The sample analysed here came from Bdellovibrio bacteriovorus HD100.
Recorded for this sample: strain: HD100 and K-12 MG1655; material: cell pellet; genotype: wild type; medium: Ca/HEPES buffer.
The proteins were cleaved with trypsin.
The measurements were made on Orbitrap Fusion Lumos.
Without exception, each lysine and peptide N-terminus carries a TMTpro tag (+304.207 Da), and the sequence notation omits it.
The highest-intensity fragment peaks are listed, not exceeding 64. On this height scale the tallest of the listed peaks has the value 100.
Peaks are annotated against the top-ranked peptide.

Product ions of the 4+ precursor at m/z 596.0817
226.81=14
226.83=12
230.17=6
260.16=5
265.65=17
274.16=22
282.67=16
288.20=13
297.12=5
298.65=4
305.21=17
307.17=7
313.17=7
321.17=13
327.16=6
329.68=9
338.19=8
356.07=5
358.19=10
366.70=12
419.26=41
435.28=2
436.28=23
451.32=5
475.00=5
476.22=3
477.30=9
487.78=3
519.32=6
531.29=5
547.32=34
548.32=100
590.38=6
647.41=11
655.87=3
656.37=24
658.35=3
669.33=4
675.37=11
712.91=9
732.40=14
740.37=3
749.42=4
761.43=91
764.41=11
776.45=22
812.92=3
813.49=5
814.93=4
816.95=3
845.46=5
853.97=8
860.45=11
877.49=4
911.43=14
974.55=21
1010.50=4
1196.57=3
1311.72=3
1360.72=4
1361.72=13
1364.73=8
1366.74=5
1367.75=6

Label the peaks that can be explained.
305.21,whole tag
419.26,b1
519.32,a2
531.29,y4-NH3
547.32,b2
548.32,y4
656.37,y8++
658.35,b3-NH3
675.37,b3
712.91,y9++
732.40,b4
761.43,y10++
764.41,int SEKD
816.95,y11-NH3++
845.46,y12-NH3++
853.97,y12++
860.45,b5
974.55,int PISEKD
1311.72,y8

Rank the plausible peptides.
NQQGQPISEKDPLYR
Certainty: almost certain, 99%

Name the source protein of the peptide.
Uncharacterized protein (Bd0334, Q6MQW8), residues 377 to 391.

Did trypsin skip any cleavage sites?
1 missed, following K10.

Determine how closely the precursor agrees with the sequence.
Calculated m/z: 596.0822; error: -0.8 ppm.